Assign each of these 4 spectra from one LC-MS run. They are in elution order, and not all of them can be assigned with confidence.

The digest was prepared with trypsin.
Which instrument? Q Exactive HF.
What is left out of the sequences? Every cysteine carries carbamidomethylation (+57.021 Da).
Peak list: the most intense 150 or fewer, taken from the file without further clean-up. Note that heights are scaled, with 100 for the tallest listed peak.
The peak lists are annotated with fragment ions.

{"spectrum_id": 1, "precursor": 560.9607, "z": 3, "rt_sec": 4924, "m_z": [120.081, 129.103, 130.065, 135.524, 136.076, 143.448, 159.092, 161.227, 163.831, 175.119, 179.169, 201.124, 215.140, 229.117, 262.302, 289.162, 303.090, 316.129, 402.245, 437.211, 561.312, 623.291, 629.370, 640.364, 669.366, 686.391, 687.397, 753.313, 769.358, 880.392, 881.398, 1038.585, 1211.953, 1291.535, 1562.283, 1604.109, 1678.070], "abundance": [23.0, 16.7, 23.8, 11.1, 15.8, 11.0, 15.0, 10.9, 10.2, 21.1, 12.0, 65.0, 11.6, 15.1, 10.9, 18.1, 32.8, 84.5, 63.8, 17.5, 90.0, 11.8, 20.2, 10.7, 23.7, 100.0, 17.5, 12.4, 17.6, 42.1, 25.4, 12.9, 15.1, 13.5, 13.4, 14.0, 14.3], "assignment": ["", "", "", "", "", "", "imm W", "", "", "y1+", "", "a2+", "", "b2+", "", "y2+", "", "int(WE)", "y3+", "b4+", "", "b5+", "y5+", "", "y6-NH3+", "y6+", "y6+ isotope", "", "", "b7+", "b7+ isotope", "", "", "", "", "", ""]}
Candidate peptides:
- DLAHWEQIGNILNR at M+2 - very high, 99%
Calculated mass: 1677.8587 Da
Bond coverage: 9 of 13

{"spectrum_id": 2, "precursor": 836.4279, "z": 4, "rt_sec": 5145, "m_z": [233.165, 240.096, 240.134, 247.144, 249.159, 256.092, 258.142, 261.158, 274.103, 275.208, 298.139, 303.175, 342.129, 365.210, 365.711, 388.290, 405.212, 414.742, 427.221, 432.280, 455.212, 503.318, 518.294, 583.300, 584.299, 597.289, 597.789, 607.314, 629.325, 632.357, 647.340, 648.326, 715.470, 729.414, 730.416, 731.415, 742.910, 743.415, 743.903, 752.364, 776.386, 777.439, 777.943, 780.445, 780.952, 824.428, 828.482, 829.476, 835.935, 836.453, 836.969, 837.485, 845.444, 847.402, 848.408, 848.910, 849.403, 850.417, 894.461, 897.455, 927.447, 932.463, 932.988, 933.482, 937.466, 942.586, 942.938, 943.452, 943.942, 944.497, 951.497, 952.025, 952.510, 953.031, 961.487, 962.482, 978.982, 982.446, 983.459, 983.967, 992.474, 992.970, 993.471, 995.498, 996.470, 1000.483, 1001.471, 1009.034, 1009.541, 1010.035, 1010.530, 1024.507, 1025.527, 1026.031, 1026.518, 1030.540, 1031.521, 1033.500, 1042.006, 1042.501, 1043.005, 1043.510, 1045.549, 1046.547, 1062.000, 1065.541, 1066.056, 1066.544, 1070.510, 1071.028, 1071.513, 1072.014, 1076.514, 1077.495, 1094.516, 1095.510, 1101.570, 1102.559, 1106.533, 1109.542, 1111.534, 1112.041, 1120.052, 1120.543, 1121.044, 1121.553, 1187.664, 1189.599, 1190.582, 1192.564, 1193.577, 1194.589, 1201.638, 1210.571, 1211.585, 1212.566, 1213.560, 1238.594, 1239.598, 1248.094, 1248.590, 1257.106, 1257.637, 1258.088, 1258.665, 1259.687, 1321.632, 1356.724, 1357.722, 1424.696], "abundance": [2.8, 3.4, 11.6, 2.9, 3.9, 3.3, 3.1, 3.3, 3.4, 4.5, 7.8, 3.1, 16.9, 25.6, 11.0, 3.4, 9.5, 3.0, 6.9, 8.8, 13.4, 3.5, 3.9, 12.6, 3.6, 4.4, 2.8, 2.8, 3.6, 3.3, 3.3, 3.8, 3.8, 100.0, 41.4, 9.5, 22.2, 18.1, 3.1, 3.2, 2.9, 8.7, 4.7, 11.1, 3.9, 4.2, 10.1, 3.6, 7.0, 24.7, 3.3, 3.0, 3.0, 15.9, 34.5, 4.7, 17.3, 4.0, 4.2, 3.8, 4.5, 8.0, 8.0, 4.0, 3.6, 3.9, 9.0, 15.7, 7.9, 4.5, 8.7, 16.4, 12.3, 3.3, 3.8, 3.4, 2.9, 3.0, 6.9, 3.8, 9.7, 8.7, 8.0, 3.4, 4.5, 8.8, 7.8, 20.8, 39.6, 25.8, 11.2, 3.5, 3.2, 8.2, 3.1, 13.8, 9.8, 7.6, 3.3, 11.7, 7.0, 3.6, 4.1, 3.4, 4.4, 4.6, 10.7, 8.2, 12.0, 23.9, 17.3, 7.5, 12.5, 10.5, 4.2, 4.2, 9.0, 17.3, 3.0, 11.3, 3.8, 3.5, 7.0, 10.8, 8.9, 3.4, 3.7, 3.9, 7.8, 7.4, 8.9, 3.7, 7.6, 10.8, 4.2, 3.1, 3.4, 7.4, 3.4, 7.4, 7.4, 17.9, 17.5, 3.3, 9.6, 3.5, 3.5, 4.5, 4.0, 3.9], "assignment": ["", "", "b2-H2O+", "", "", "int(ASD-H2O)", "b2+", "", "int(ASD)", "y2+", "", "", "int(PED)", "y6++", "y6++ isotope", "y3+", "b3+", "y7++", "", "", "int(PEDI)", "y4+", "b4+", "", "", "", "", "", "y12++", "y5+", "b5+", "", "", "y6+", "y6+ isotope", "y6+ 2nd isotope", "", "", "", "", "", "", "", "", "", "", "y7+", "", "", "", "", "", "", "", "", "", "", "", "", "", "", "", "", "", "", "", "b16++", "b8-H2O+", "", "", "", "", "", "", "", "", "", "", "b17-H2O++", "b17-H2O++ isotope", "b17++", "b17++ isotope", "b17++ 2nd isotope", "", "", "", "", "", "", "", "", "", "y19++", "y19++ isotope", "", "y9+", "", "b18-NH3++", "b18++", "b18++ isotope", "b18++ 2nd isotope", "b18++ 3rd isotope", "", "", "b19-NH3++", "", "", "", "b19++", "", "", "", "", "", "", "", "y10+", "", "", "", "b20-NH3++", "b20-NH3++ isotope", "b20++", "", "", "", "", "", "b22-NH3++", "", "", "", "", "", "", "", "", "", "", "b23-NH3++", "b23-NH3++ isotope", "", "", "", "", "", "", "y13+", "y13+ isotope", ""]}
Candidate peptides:
- EKFIEQGEDLTWAAEHVVGVASDVPEDIKK at M+3 - very high, 99%
Calculated mass: 3338.6671 Da
Bond coverage: 17 of 29

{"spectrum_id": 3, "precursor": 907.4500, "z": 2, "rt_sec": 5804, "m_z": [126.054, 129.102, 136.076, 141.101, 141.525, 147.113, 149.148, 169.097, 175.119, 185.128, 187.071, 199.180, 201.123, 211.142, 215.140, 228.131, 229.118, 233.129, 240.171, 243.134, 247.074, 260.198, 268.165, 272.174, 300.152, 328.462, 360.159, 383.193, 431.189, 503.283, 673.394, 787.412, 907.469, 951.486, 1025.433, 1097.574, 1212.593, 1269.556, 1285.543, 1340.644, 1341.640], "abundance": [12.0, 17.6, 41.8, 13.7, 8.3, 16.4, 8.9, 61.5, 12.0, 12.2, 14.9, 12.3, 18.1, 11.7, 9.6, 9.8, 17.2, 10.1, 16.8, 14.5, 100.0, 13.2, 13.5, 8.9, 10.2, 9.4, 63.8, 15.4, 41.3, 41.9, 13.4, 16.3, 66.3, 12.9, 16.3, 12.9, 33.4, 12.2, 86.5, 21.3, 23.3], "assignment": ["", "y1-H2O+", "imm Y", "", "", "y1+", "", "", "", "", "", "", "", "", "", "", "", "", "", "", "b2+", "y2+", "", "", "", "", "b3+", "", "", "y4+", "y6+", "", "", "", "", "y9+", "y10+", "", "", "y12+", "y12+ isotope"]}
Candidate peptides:
- MDILGADFYNAVDQIK at M+1 - very high, 99%
Calculated mass: 1811.8764 Da
Bond coverage: 9 of 15

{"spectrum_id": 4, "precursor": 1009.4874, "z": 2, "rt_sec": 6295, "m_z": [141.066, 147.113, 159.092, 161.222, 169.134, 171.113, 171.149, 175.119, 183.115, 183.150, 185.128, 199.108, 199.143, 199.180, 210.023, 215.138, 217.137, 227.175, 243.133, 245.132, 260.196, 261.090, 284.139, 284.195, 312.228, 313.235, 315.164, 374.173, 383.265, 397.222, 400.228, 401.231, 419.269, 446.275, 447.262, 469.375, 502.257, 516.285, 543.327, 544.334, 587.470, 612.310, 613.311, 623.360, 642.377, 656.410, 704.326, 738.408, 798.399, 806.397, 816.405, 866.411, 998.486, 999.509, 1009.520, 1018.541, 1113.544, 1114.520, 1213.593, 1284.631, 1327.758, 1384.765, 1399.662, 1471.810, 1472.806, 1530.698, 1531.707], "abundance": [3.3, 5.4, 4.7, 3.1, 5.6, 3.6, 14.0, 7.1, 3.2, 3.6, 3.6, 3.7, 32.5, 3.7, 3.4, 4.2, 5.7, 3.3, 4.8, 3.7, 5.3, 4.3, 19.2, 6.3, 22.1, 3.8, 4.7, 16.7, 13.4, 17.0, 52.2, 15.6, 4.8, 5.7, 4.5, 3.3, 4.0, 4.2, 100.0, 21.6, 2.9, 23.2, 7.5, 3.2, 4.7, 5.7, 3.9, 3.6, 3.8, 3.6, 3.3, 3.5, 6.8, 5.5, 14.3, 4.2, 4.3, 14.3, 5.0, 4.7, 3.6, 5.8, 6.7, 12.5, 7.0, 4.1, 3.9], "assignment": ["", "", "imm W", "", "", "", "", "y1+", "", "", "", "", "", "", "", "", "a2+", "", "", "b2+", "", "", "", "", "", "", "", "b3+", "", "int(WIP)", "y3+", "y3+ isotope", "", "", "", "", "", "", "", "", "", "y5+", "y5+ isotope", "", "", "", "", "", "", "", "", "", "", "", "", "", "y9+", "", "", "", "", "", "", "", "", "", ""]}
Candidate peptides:
- IMELMDAVDSWIPDPQR at M+2 - low, 60%
- anything else - low, 40%